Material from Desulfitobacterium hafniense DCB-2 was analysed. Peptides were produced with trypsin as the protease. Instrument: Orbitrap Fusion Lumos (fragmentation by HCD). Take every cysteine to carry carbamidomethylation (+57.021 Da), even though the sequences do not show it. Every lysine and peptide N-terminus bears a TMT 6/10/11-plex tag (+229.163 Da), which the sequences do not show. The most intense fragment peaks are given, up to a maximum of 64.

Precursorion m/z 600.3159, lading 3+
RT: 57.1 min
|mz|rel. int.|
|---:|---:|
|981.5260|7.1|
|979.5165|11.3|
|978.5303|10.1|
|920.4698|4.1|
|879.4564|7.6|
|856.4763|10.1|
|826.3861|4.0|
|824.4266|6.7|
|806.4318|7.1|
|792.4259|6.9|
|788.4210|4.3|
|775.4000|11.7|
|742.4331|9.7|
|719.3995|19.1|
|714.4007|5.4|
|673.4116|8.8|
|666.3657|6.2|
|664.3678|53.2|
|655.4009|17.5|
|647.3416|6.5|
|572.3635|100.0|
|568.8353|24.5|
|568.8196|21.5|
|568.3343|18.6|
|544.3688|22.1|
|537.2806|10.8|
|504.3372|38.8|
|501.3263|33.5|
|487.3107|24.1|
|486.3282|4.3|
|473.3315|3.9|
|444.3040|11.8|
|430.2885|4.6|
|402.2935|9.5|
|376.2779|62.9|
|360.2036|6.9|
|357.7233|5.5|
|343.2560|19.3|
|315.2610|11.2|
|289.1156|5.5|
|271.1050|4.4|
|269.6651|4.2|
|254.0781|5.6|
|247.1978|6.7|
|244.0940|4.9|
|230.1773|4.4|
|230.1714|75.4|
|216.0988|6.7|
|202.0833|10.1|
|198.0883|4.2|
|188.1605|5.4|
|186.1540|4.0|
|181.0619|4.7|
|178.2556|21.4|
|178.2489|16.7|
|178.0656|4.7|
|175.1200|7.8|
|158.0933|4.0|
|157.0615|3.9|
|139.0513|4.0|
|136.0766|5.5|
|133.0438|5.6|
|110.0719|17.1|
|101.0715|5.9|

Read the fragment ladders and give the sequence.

Precursor m/z = 600.3159, charge = 3+, neutral mass = 1797.926 Da.

The y series is read from the C-terminus and starts from water plus a proton (19.018):
y1 376.2779: +357.2601 = K(+229.16)
y2 504.3372: +128.0593 = Q
y3 664.3678: +160.0306 = C(+57.02)
y4 792.4259: +128.0581 = Q
y5 879.4564: +87.0305 = S
Remaining mass between the last y ion and MH+: 919.48 = a stretch of undetermined residues

The b series is read from the N-terminus and starts from a proton (1.007):
b1 343.2560: +342.2487 = L/I with the terminal +229.16
b2 444.3040: +101.0480 = T
b3 501.3263: +57.0223 = G
b4 572.3635: +71.0372 = A
b5 719.3995: +147.0360 = M(+15.99)
b6 806.4318: +87.0323 = S
b7 920.4698: +114.0380 = N

Matched to ITGAM[+15.9949]SNSQCQK, 1797.912 Da calc. The masses do not tell L from I, so that choice is not read from the ladders.

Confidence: very strong, 99%
Annotated peaks: 376.2779 = y1, 504.3372 = y2, 664.3678 = y3, 792.4259 = y4, 879.4564 = y5, 343.2560 = b1, 444.3040 = b2, 501.3263 = b3, 572.3635 = b4, 719.3995 = b5, 806.4318 = b6, 920.4698 = b7, 486.3282 = y2-H2O, 487.3107 = y2-NH3, 647.3416 = y3-NH3, 775.4000 = y4-NH3, 655.4009 = b5-CH4SO, 742.4331 = b6-CH4SO, 788.4210 = b6-H2O, 856.4763 = b7-CH4SO, 315.2610 = a1, 473.3315 = a3, 544.3688 = a4, 198.0883 = int SQ-H2O, 202.0833 = int SN, 216.0988 = int SQ, 271.1050 = int SNS-H2O, 289.1156 = int SNS, 101.0715 = imm Q, 133.0438 = imm C(cam), 230.1714 = tag ion